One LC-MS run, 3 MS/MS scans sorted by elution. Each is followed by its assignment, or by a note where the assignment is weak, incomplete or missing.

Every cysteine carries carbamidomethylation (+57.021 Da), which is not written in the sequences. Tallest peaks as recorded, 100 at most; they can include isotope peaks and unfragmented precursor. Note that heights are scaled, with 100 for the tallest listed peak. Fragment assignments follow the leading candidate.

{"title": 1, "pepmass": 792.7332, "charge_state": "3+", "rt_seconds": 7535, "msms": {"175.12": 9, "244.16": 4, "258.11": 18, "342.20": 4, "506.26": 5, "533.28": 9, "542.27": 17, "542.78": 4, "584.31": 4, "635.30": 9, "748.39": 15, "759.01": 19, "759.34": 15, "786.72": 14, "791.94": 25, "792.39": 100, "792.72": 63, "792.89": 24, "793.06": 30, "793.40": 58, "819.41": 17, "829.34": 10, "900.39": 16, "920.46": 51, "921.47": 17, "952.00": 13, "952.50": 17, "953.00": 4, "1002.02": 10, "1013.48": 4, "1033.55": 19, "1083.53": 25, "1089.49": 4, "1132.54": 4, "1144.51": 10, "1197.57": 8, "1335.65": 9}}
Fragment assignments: 175.12 is y1 | 506.26 is y4 | 533.28 is b10-18^2 | 542.27 is b10^2 | 542.78 is b10^2 iso1 | 584.31 is b5 | 635.30 is y5 | 748.39 is y6 | 786.72 is p-17^3 | 792.39 is p^3 | 792.72 is p^3 iso1 | 793.06 is p^3 iso2 | 793.40 is p^3 iso3 | 819.41 is y7 | 920.46 is y8 | 921.47 is y8 iso1 | 1033.55 is y9 | 1083.53 is b10 | 1197.57 is b11-17
Top candidate: QLRDAPLSSDMQLTALEHGHR at M+1, probability 90%
PTMs: none | Molecular formula: C99H163N33O33S | Calculated monoisotopic mass: 2374.1812 Da

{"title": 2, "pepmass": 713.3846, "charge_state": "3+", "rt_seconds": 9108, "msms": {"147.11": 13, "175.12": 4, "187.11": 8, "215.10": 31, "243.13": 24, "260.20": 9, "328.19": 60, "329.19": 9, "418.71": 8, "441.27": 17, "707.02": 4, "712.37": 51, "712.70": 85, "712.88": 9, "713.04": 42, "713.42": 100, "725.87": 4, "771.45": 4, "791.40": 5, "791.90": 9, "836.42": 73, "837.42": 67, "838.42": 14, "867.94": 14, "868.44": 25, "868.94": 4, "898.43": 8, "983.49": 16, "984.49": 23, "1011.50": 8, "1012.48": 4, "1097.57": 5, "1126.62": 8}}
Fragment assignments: 175.12 is y1 | 771.45 is y6 | 868.44 is b15^2 | 868.94 is b15^2 iso1 | 898.43 is b7 | 1011.50 is b8 | 1126.62 is y10
Top candidate: RQQLQDEIGGLQQQLVQR at M+1, probability 80%; another sequence or form, probability 20%

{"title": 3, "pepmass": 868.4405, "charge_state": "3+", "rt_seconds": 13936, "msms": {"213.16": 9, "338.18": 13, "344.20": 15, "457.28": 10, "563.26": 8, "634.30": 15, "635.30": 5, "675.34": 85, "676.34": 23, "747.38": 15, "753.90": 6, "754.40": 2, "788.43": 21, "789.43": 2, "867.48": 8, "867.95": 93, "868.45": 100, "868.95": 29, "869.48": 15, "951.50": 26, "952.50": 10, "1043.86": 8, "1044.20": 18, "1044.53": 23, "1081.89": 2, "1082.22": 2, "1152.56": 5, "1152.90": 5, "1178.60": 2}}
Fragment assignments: 213.16 is b2 | 338.18 is y7^2 | 344.20 is b3 | 457.28 is b4 | 675.34 is y7 | 676.34 is y7 iso1 | 788.43 is y8 | 789.43 is y8 iso1 | 951.50 is y9 | 952.50 is y9 iso1
Top candidate: VLMLIDPSDQYM[Oxidation]NLYLPASTSGR at M+3, probability 85%; another sequence or form, probability 15%
PTMs: oxidation on M12 | Molecular formula: C114H182N28O37S2 | Calculated monoisotopic mass: 2599.2662 Da

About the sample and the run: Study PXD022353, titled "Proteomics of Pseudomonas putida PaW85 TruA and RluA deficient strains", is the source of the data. This one is from Pseudomonas putida KT2440. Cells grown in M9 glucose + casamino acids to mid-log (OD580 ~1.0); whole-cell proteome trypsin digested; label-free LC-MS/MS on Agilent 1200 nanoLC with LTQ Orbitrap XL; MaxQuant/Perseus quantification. Sample details: strain: PaW85 (KT2440 isogenic); material: whole cells; genotype: rluA deletion; medium: M9 glucose + casamino acids; time: mid-log phase. The peptides result from digestion with trypsin. Instrument = LTQ Orbitrap XL.